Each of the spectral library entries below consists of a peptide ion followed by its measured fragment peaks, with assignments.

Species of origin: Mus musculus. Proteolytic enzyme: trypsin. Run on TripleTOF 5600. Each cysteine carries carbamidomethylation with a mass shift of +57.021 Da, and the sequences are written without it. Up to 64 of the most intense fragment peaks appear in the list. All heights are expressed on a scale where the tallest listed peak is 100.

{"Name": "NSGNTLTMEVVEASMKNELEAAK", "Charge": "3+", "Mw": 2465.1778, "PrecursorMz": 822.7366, "mz": [129.0888, 130.0677, 157.0747, 215.1294, 219.1035, 243.1378, 259.1043, 284.1843, 289.1902, 307.1151, 349.1536, 360.1490, 362.1384, 371.1552, 397.2196, 411.2385, 443.2477, 456.1815, 508.2500, 510.2225, 531.3067, 544.2594, 552.2455, 558.2576, 560.7961, 614.3201, 615.2665, 628.3258, 633.7713, 643.2986, 661.3317, 689.3331, 714.3727, 727.3471, 762.3521, 774.4111, 782.3893, 786.4195, 810.7376, 811.3527, 814.4007, 845.4682, 852.4341, 866.4309, 873.4657, 886.4265, 889.9448, 902.5070, 908.4921, 930.4135, 940.4671, 987.5067, 997.0153, 1047.5487, 1048.0320, 1104.5486, 1120.5459, 1133.0779, 1191.6110, 1320.6659, 1419.7693], "intensity": [13, 13, 15, 13, 13, 13, 33, 15, 13, 13, 20, 20, 27, 13, 13, 15, 13, 13, 13, 13, 20, 15, 20, 20, 15, 13, 15, 13, 13, 13, 13, 20, 14, 20, 35, 13, 13, 13, 13, 13, 13, 13, 13, 13, 13, 13, 20, 40, 13, 13, 100, 13, 37, 20, 16, 20, 28, 50, 13, 20, 13], "ion": ["", "", "", "", "", "", "b3+", "", "y3+", "", "", "", "", "", "", "", "y8-NH3++", "b5-H2O+", "", "", "y5+", "", "", "", "y10++", "", "", "", "", "", "", "", "", "", "", "y7+", "", "", "", "", "", "", "", "", "", "", "y16++", "y8+", "", "b9-H2O+", "y17++", "", "y18++", "y19++", "", "y20++", "y10+", "y21++", "y11+", "y12+", ""]}
Probability correct: 0.99

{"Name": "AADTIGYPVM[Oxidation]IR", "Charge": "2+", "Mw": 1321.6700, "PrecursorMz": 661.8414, "mz": [115.0868, 213.0938, 217.0853, 247.0826, 252.1240, 258.1106, 270.1061, 272.1494, 280.1713, 312.1772, 341.1537, 359.1583, 360.1709, 401.2110, 409.2143, 411.1882, 426.2432, 444.2585, 454.2316, 472.2401, 511.2617, 529.2697, 553.2537, 556.2922, 567.3624, 613.3578, 631.3709, 646.3486, 692.3458, 718.3748, 730.4499, 761.3943, 787.4437, 794.4237, 848.4122, 848.8310, 851.4424, 852.4736, 873.4863, 875.4752, 900.5332, 933.3882, 964.5278, 974.4363, 990.4947, 1001.5831, 1034.5189, 1039.5243, 1045.6586, 1065.5480, 1104.5237, 1116.5723, 1162.5881, 1180.6047, 1180.6150, 1299.6036, 1304.6633, 1321.7653, 1322.7062, 1582.7244], "intensity": [3, 3, 9, 4, 3, 5, 7, 4, 5, 5, 15, 15, 9, 3, 3, 3, 9, 5, 16, 8, 6, 4, 3, 4, 10, 3, 46, 5, 6, 6, 7, 3, 40, 15, 3, 3, 100, 12, 3, 4, 7, 2, 21, 2, 3, 3, 2, 3, 2, 3, 6, 3, 2, 4, 4, 3, 6, 18, 9, 5], "ion": ["a2+", "", "", "", "", "b3+", "", "", "", "", "", "b4+", "", "", "", "", "", "", "b5-H2O+", "b5+", "", "b6+", "", "", "y5-CH4SO+", "", "y5+", "", "", "", "", "", "y7-CH4SO+", "y6+", "", "", "y7+", "", "", "", "y8-CH4SO+", "", "y8+", "", "", "y9-CH4SO+", "", "", "", "", "", "", "y10-H2O+", "y10+", "", "", "", "", "", ""]}
Probability correct: 0.99

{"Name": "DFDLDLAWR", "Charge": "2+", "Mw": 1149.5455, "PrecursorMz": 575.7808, "mz": [235.1042, 263.0985, 378.1108, 381.2183, 432.2266, 545.3220, 660.3560, 773.4260, 888.4641, 970.5910], "intensity": [14, 14, 28, 16, 25, 21, 64, 36, 100, 14], "ion": ["a2+", "b2+", "", "", "", "y4+", "y5+", "y6+", "y7+", ""]}
Probability correct: 0.99